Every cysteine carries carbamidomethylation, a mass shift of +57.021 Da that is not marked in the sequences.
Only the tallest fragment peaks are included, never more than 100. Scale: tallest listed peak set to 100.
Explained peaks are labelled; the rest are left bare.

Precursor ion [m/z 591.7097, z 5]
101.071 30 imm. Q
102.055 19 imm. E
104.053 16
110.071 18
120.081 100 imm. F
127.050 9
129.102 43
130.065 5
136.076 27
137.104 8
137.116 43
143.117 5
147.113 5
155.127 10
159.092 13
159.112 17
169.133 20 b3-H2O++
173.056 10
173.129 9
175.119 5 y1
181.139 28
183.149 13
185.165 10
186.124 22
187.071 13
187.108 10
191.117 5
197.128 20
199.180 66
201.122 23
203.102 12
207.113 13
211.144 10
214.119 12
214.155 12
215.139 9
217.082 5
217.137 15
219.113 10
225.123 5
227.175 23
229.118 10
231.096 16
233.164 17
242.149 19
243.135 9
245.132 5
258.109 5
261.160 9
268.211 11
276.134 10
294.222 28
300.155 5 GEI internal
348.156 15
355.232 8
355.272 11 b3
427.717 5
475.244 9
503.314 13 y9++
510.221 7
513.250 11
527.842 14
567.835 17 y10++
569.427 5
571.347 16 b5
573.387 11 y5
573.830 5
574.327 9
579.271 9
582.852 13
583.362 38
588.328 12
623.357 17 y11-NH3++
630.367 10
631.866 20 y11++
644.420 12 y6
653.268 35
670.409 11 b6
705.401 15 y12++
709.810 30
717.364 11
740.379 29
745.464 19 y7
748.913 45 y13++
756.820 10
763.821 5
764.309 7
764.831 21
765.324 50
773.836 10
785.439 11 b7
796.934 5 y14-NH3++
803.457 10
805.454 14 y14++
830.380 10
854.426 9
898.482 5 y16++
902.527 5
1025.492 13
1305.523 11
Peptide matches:
1. KLISEVDSDGDGEISFQEFLTAAKKAR (prob. 99%)
Mods: none | Chemical formula: C129H208N34O45 | Theoretical neutral mass: 2953.5033 Da | Intensity explained: 27% | Protein: Calmodulin-like protein 5 (CALML5, Q9NZT1) | Location: 51-77 | Organism: Homo sapiens | Order not fixed by the main ion series: K1-I3, S4-E5, S8-D11, G12-E13, F19-L20, A23-A26

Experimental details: Sampled organism(s): Homo sapiens. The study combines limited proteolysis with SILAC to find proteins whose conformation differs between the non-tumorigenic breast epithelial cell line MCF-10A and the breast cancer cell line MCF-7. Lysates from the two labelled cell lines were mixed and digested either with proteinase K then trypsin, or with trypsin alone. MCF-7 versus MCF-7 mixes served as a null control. The sample: strain: MCF-7; material: cell lysate; method: SILAC, Q Exactive; silac pair: MCF-7 vs MCF-7 control. Proteins were subjected to digestion with trypsin. Fragmentation | HCD.